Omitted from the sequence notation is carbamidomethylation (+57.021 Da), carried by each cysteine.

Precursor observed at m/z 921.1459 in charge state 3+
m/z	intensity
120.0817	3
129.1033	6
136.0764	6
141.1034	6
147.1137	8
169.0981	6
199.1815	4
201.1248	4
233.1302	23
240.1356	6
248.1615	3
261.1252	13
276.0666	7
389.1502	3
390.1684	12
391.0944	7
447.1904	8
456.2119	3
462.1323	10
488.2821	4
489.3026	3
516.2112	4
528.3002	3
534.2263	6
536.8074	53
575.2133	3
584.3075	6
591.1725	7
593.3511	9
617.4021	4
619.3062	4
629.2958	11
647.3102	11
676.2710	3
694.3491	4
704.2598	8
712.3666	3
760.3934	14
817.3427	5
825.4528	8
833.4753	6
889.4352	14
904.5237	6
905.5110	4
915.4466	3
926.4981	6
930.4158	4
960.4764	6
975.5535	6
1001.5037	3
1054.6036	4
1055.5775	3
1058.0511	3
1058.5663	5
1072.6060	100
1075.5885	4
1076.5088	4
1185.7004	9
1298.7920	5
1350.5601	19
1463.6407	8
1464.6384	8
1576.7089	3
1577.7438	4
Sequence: PYEGSILEADCDILIPAASEKQLTK - near certain
Modifications: only the fixed ones | Chemical formula: C121H197N29O42S | Error: +9.7 ppm | Cleavages seen: 19 of 24 | Species: Homo sapiens | Precursor neutral mass: 2760.416 Da | Residues whose order the peaks leave open: P1-Y2, D10-D12, S19-E20, Q22-L23
Labelled peaks:
m/z 147.1137: y(1)
m/z 248.1615: y(2)
m/z 489.3026: y(4)
m/z 617.4021: y(5)
m/z 833.4753: y(7)
m/z 904.5237: y(8)
m/z 975.5535: y(9)
m/z 488.2821: y(9)^2+
m/z 1072.6060: y(10)
m/z 536.8074: y(10)^2+
m/z 1185.7004: y(11)
m/z 593.3511: y(11)^2+
m/z 1298.7920: y(12)
m/z 1001.5037: y(18)^2+
m/z 1058.0511: y(19)^2+
m/z 261.1252: b(2)
m/z 390.1684: b(3)
m/z 447.1904: b(4)
m/z 534.2263: b(5)
m/z 647.3102: b(6)
m/z 760.3934: b(7)
m/z 889.4352: b(8)
m/z 960.4764: b(9)
m/z 1350.5601: b(12)
m/z 1463.6407: b(13)
m/z 1576.7089: b(14)
m/z 129.1033: y(1)-H2O
m/z 1054.6036: y(10)-H2O
m/z 1055.5775: y(10)-NH3
m/z 528.3002: y(10)-NH3^2+
m/z 516.2112: b(5)-H2O
m/z 629.2958: b(6)-H2O
m/z 233.1302: a(2)
m/z 141.1034: int PA-CO
m/z 169.0981: int PA
m/z 201.1248: int SI
m/z 240.1356: int PAA
m/z 276.0666: int DC
m/z 389.1502: int CDI
m/z 391.0944: int DCD
m/z 456.2119: int PAASE
m/z 462.1323: int ADCD
m/z 584.3075: int PAASEK
m/z 136.0764: Imm-Y
m/z 1464.6384: b(13) M+1

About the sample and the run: Biological source: Homo sapiens. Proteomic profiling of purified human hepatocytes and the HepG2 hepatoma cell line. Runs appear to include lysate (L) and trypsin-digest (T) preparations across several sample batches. Recorded for this sample: method: Q Exactive, LC-MS/MS. Protease used: trypsin. Peptides were fragmented with HCD.